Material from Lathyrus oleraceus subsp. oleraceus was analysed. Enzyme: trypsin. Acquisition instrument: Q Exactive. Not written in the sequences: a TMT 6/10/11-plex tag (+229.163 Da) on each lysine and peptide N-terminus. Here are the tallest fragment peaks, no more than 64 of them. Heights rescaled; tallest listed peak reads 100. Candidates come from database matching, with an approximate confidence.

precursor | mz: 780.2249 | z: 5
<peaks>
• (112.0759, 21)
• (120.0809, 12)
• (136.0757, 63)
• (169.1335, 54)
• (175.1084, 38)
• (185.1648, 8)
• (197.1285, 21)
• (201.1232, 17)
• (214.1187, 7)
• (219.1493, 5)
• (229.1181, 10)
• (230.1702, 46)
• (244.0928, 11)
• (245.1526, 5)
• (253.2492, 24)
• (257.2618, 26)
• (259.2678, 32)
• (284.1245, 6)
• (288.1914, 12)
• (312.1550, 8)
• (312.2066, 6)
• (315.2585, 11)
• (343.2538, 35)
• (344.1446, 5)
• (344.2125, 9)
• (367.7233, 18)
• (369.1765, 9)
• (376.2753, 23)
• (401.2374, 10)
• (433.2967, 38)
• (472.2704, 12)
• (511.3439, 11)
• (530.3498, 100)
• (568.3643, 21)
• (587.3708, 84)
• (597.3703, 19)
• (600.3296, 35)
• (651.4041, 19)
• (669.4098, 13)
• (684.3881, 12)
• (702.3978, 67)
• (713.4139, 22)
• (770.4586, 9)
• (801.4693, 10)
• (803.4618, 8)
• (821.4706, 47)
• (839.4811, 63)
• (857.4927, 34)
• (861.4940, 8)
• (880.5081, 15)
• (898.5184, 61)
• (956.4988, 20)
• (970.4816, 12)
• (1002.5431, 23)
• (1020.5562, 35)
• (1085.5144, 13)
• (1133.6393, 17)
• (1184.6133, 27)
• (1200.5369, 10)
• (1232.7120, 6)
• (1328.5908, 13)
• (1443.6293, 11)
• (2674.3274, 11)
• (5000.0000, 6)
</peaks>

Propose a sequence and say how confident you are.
{"LPAGTTSYLVNQDDEEDLRLVDLVIPVN(deam)GPGK": 0.99}

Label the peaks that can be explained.
136.0757: immonium Y; 169.1335: internal PV-CO; 197.1285: internal PV; 201.1232: internal DL-CO; 214.1187: internal VN; 229.1181: internal DL; 230.1702: intact tag; 244.0928: internal QD; 312.1550: internal PVN(deam); 315.2585: a1; 343.2538: b1; 369.1765: internal PVN(deam)G; 376.2753: y1; 401.2374: y6 2+; 433.2967: y2; 511.3439: b3; 530.3498: y3; 568.3643: b4; 587.3708: y4; 651.4041: b5-H2O; 669.4098: b5; 702.3978: y5; 770.4586: b6; 801.4693: y6; 839.4811: b7-H2O; 857.4927: b7; 898.5184: y7; 1002.5431: b8-H2O; 1020.5562: b8; 1133.6393: b9; 1232.7120: b10; 2674.3274: b22